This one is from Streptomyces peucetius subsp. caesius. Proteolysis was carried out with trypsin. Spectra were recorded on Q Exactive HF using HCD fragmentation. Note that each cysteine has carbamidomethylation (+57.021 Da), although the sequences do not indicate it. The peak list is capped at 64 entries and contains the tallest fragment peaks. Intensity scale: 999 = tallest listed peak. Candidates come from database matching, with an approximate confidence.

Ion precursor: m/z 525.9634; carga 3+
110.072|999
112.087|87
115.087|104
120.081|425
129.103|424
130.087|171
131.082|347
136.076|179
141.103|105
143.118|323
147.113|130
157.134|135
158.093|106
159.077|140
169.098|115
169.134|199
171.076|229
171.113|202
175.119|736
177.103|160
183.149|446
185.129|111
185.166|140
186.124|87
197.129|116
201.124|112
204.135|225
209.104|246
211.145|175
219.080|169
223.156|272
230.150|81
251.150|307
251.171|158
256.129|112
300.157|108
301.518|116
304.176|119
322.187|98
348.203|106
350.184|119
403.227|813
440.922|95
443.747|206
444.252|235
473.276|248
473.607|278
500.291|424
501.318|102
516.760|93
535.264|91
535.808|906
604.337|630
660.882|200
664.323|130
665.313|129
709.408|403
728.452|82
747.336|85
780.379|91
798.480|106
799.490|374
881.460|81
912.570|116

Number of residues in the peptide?
It has 16 residues.

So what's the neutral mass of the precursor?
1574.868 Da; that is (m/z − 1.00728) times 3.

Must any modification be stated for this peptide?
Nope.

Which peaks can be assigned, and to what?
110.072 (H immonium), 112.087 (R-NH3 immonium), 131.082 (a2), 158.093 (y1-NH3), 159.077 (b2), 175.119 (y1), 251.171 (y4(2+)), 256.129 (b3), 322.187 (internal-LHA), 348.203 (internal-PLH), 440.922 (y13(3+)), 443.747 (y9(2+)), 473.276 (y14(3+)), 473.607 (y14(3+) 13C), 500.291 (y10(2+)), 535.808 (y11(2+)), 604.337 (y12(2+)), 660.882 (y13(2+)), 709.408 (y14(2+))

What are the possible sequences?
  SAPLHALGAAADAVRR: 99%